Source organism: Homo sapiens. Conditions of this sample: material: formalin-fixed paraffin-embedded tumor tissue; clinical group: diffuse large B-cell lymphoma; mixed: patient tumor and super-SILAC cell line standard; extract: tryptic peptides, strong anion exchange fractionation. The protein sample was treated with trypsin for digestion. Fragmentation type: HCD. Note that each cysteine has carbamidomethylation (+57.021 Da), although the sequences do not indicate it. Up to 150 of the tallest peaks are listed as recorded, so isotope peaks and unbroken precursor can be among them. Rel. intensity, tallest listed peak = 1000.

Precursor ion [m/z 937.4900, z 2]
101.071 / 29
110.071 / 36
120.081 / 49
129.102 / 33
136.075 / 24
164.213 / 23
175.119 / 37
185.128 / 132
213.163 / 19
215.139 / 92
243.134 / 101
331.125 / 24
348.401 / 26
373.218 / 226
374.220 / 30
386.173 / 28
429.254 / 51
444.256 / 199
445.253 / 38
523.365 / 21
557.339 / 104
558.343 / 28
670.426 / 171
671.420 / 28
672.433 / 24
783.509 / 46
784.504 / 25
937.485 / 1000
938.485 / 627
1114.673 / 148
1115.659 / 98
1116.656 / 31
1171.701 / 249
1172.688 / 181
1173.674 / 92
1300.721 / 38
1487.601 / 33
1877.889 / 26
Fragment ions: 175.119 y1, 373.218 y3, 444.256 y4, 557.339 y5, 670.426 y6, 783.509 y7, 1114.673 y10, 243.134 b2, 215.139 a2, 185.128 int(AI), 331.125 int(SDQ), 101.071 immonium Q, 136.075 immonium Y, 374.220 y3 isotope, 558.343 y5 isotope
Suggested sequence: IEESDQGPYAIILAPTR via the M+1 peak
P(correct): 70%
Could also be: IEESDQ[Deamidated]GPYAIILAPTR, probability 20%
The extra dalton could be deamidation or an isotope peak.
Source protein: Probable ATP-dependent RNA helicase DDX23 (DDX23, Q9BUQ8) | Protein positions: 462-478 | Taxon: Homo sapiens